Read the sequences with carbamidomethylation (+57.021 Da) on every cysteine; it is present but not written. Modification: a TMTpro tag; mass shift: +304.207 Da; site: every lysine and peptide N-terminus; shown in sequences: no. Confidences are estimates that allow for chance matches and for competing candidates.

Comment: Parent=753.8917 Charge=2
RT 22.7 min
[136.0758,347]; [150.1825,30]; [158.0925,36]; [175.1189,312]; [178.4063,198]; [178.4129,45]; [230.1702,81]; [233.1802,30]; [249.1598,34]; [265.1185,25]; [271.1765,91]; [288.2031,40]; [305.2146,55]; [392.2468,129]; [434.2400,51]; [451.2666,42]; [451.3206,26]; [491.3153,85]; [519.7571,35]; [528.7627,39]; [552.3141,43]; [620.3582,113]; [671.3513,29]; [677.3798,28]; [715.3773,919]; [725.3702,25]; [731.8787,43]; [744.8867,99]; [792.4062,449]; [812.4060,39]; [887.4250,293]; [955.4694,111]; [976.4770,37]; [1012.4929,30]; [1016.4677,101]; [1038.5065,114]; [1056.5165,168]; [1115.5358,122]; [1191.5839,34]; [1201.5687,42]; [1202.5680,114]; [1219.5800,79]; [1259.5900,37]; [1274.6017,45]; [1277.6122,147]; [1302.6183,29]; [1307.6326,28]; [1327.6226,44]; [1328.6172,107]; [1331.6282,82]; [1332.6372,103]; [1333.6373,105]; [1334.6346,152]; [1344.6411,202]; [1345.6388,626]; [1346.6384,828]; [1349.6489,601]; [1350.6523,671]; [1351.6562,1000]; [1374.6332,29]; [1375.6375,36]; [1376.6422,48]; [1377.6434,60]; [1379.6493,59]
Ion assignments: 175.1189: y1 | 288.2031: y2 | 451.2666: y3 | 552.3141: y4 | 715.3773: y5 | 887.4250: y7 | 1016.4677: y8 | 1115.5358: y9 | 392.2468: b1 | 491.3153: b2 | 620.3582: b3 | 677.3798: b4 | 792.4062: b5 | 955.4694: b6 | 1056.5165: b7 | 1219.5800: b8 | 158.0925: y1-NH3 | 271.1765: y2-NH3 | 434.2400: y3-NH3 | 1038.5065: b7-H2O | 1201.5687: b8-H2O | 1191.5839: a8 | 744.8867: parent-H2O 2+ | 136.0758: immonium Y | 305.2146: tag ion
Peptide: SVEGDYTYLR
Certainty: 0.99
PTMs: only the fixed ones | Chemical formula: C61[13C]7H104N14[15N]2O22 | Mass error: +0.1 ppm | Matched intensity: 40% | Bond coverage: 9 of 9 | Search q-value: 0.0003 | Organism: Homo sapiens | Precursor neutral mass: 1505.769 Da | Cleavage: one end was not made by the enzyme

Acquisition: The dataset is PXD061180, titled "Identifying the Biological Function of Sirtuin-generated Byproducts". Sampled organism(s): Homo sapiens. Experimental condition: strain: HCT116; material: cell lysate; extract: soluble fraction after 48-58 °C heat gradient; multiplexed treatments: water control, O-acetyl-ADP-ribose, ADP-ribose, nicotinamide, NAD, AMP (1 mM each). Enzyme: trypsin. Acquisition: HCD on Orbitrap Fusion Lumos.